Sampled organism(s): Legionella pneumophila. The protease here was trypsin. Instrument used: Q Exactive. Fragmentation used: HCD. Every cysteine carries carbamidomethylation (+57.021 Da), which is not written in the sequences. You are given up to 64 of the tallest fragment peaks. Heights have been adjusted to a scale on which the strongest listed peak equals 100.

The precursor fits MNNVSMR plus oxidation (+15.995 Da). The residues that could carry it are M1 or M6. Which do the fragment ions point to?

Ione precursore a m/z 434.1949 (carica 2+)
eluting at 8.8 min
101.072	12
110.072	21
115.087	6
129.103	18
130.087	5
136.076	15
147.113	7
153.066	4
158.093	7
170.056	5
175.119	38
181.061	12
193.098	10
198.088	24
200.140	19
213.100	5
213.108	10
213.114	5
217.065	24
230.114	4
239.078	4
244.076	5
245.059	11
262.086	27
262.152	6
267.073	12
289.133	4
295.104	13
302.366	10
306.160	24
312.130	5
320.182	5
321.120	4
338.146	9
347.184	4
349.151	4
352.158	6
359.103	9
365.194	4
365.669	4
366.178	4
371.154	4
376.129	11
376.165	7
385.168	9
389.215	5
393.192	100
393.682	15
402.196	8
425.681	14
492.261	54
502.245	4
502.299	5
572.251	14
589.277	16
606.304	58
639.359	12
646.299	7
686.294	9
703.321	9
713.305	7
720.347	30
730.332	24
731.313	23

ion(s): y(3) at 393.192, y(4) at 492.261 and y(5) at 606.304 | fits: M1 | does not fit: M6. It is on M1, making the peptide M(ox)NNVSMR.

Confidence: confident, 99%
Interpreted peaks: y(1)-NH3 = 158.093; y(1) = 175.119; b(2)-CH4SO = 198.088; b(2)-H2O = 244.076; b(2)-NH3 = 245.059; b(2) = 262.086; y(2)-NH3 = 289.133; y(2) = 306.160; b(3)-CH4SO = 312.130; b(3)-NH3 = 359.103; b(3) = 376.129; y(3)-NH3 = 376.165; y(3) = 393.192; prec-CH4SO²⁺ = 402.196; prec-NH3²⁺ = 425.681; y(4) = 492.261; y(5)-NH3 = 589.277; y(5) = 606.304; y(6)-NH3 = 703.321; y(6) = 720.347